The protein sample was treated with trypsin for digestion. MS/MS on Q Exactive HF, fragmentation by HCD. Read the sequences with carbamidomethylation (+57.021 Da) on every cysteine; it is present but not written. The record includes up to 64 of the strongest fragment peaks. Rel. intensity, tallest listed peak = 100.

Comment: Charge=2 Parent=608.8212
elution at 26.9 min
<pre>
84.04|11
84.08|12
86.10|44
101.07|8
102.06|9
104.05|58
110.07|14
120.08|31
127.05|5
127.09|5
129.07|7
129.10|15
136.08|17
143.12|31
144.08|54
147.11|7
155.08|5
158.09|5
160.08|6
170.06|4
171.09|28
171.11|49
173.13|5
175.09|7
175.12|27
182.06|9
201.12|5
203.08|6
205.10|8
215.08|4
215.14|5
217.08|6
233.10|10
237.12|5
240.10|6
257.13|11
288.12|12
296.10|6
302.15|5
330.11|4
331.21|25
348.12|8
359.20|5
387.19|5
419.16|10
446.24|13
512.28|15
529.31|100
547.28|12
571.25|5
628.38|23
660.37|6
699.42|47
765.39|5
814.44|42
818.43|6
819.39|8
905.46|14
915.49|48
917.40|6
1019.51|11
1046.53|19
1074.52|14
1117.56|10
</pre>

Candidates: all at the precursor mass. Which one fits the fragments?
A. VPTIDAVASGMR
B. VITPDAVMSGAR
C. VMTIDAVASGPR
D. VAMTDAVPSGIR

D = VAMTDAVPSGIR. b and y ions matched: 2 for A, 2 for B, 2 for C and 10 for D.

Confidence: confident, 99%
Fragment assignments:
y1 175.12
y5 529.31
y6 628.38
y7 699.42
y8 814.44
y9 915.49
y10 1046.53
y11 1117.56
b2 171.11
b3 302.15
y1-NH3 158.09
y5-NH3 512.28
b6-H2O 571.25
a2 143.12
internal AM-CO 175.09
internal AM 203.08
internal MT-CO 205.10
internal MT-H2O 215.08
internal TD 217.08
internal MT 233.10
internal TDA 288.12
internal MTD-H2O 330.11
internal MTD 348.12
internal TDAV 387.19
internal AMTD 419.16
imm(L/I) 86.10
imm(M) 104.05